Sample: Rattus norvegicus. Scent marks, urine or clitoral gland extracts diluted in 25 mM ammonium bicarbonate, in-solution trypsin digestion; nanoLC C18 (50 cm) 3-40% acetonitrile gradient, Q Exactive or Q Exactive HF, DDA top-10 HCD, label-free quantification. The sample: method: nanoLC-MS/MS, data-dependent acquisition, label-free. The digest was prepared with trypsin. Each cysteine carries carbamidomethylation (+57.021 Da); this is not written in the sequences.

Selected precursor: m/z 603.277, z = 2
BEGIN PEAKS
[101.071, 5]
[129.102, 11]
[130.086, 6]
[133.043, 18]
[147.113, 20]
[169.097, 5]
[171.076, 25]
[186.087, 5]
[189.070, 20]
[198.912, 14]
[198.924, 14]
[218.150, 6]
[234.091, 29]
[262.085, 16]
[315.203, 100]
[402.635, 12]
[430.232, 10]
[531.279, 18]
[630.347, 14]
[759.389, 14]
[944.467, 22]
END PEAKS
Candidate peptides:
  CTGQEVTDPAK | 0.99
PTMs: only the fixed ones
Formula: C48H80N14O20S
Matched intensity: 78%
From protein: Alpha-2-HS-glycoprotein (Ahsg, P24090)
Location: 208-218
Measured neutral mass: 1204.539 Da
Peptide ends: one end was not made by the enzyme
Stretches of unproven order: C1-T2, G3-Q4
Labelled peaks:
m/z 101.071: immonium Q
m/z 129.102: y1-H2O
m/z 130.086: y1-NH3
m/z 133.043: a1
m/z 147.113: y1
m/z 169.097: int(PA)
m/z 186.087: int(GQ)
m/z 218.150: y2
m/z 234.091: a2
m/z 262.085: b2
m/z 315.203: y3
m/z 430.232: y4
m/z 531.279: y5
m/z 630.347: y6
m/z 759.389: y7
m/z 944.467: y9